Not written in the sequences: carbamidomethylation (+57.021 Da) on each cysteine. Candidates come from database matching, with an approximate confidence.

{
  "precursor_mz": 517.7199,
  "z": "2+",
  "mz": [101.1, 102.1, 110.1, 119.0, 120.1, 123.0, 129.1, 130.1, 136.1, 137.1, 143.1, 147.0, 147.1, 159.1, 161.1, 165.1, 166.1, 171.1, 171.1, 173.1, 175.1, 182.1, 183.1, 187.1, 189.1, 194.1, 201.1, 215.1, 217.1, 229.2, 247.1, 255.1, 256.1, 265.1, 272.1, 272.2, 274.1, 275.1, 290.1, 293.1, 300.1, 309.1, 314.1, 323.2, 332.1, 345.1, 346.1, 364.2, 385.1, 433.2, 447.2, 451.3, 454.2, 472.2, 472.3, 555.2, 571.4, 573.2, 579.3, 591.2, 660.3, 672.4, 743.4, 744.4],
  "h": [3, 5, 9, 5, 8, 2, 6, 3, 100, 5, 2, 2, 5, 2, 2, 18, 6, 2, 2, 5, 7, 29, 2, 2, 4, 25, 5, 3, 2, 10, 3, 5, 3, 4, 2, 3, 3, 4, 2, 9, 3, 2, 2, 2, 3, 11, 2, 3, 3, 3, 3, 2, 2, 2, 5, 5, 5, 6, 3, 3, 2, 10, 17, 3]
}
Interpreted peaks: 147.1 y1 +K | 314.1 y2 +S(+79.97) | 385.1 y3 +A | 571.4 y4 +W | 743.4 y6 +TA | 275.1 b2-NH3 | 447.2 b4-NH3 | 101.1 a1 | 136.1 imm Y | 159.1 imm W | 744.4 y6 13C
Best candidate: QYTAWAS(+79.97)K, probable / QYATWAS(+79.97)K, outside chance
Chemical formula: C44H64N11O16P
Share of listed intensity explained: 34%
Residues whose order the peaks leave open: Q1-Y2, T3-A4

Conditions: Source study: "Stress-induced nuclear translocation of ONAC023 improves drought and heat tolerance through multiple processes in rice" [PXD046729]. Derived from Oryza sativa. The study asks how the rice NAC transcription factor ONAC023 is moved into the nucleus under drought and heat stress. Anti-FLAG immunoprecipitation followed by mass spectrometry was done on seedlings of a line overexpressing FLAG-tagged ONAC023 and on wild-type seedlings, after drought or heat stress, in two repeats, to find interacting proteins. Conditions of this sample: strain: Zhonghua 11 (japonica); material: seedlings; extract: anti-FLAG immunoprecipitation, in-gel trypsin digest. Note that the instrument was LTQ Orbitrap Velos. Fragments were measured at unit resolution, so match them within 0.5 m/z.